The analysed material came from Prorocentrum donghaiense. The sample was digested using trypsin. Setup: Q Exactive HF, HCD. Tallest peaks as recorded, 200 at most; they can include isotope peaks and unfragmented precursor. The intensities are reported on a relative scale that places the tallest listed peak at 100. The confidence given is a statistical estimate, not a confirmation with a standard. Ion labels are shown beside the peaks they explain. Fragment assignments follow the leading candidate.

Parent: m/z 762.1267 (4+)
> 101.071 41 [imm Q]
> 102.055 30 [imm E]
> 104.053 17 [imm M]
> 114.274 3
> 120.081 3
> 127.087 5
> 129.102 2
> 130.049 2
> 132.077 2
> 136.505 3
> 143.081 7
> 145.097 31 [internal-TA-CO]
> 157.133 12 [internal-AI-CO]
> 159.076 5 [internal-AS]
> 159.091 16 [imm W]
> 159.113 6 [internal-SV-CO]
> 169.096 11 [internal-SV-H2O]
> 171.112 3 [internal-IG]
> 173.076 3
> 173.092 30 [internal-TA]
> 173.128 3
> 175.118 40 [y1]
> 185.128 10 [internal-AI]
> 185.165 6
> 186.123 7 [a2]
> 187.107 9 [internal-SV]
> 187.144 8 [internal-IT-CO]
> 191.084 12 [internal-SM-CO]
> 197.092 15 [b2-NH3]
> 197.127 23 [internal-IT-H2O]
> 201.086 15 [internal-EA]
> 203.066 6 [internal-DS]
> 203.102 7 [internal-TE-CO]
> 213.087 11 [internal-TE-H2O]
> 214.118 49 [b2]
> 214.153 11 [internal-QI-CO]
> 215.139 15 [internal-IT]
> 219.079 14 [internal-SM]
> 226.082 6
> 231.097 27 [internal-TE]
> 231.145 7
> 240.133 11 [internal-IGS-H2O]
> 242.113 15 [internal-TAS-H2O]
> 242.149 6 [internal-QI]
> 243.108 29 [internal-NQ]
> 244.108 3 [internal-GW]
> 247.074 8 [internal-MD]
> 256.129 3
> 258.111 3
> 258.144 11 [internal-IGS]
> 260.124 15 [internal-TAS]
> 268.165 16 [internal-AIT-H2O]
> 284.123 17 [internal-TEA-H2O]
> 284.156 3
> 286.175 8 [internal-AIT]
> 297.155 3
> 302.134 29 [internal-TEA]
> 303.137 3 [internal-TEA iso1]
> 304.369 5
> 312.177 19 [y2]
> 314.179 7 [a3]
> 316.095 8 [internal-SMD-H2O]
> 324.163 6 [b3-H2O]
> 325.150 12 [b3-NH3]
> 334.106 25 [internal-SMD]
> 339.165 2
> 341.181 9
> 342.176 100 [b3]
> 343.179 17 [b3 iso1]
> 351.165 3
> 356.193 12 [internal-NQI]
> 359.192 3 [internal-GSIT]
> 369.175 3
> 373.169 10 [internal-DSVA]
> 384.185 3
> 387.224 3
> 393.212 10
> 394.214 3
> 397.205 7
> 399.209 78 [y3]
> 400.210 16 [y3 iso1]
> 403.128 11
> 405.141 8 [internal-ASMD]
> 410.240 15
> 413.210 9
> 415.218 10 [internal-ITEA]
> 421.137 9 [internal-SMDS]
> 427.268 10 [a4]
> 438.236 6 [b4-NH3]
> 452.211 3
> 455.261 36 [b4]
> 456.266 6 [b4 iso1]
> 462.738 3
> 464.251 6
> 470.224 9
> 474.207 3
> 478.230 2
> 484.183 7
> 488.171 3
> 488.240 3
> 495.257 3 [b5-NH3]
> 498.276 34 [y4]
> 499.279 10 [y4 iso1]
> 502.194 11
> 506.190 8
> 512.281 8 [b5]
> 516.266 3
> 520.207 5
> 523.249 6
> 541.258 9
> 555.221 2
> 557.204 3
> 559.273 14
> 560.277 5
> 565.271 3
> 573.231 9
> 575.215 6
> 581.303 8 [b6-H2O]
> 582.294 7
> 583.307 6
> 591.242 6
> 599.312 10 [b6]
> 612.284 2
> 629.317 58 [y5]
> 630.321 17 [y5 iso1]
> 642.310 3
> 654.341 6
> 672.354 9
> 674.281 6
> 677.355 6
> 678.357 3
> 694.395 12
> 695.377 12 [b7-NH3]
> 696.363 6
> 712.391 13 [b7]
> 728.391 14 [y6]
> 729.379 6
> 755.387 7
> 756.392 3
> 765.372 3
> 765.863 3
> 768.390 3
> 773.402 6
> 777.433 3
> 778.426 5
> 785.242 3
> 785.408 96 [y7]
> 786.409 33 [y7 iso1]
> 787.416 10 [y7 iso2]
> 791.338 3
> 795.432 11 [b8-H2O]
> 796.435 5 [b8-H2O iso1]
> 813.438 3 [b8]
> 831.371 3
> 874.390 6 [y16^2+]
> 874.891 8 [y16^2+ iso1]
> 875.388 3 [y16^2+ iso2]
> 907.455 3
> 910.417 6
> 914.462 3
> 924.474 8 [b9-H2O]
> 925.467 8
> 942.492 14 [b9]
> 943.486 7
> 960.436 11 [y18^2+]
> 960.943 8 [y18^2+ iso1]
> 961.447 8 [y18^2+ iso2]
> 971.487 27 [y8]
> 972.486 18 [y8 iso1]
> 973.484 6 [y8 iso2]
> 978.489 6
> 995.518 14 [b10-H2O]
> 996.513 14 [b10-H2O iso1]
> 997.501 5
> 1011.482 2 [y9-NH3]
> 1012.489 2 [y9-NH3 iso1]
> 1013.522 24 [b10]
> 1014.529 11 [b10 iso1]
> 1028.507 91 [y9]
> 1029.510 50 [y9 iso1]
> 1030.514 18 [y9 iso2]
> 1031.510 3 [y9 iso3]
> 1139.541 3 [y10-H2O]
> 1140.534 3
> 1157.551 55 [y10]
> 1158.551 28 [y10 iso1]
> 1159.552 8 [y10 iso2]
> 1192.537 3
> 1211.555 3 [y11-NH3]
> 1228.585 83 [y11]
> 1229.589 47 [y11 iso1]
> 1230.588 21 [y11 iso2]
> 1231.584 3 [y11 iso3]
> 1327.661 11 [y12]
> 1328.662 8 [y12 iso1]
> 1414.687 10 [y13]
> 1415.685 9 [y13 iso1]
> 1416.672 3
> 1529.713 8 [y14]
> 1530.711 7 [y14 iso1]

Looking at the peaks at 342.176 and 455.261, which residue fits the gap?
The distance between the peaks is 113.085, which fits the residue mass of leucine or isoleucine (L/I), 113.084.

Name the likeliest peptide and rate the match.
  VNQIGSITEAITASMDSVAEGWGVMVSHR: 99%

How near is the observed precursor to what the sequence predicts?
m/z (calc) = 762.1247; error = +2.7 ppm.

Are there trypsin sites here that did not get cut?
Count: 0.